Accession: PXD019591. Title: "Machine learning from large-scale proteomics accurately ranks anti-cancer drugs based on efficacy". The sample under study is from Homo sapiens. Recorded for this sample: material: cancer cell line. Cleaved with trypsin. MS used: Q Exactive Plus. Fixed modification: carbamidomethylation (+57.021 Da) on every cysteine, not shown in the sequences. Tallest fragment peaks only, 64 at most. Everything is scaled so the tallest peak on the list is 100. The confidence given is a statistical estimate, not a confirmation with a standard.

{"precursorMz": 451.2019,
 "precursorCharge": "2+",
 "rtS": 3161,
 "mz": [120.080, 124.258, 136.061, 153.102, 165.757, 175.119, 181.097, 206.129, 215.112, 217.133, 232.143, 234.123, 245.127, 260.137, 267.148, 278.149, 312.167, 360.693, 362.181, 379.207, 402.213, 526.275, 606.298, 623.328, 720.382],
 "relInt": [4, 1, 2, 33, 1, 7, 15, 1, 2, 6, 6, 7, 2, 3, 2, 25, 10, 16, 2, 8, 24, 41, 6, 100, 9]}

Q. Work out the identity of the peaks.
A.
m/z 175.119: y1
m/z 379.207: y3
m/z 526.275: y4
m/z 623.328: y5
m/z 312.167: y5 2+
m/z 720.382: y6
m/z 360.693: y6 2+
m/z 215.112: y2-NH3
m/z 362.181: y3-NH3
m/z 606.298: y5-NH3
m/z 181.097: b2-H3PO4
m/z 278.149: b3-H3PO4
m/z 402.213: prec-H3PO4 2+
m/z 217.133: internal PF-CO
m/z 245.127: internal PF
m/z 120.080: immonium F

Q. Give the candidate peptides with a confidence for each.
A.
1. T[+79.9663]PPFFGR: near certain, 99%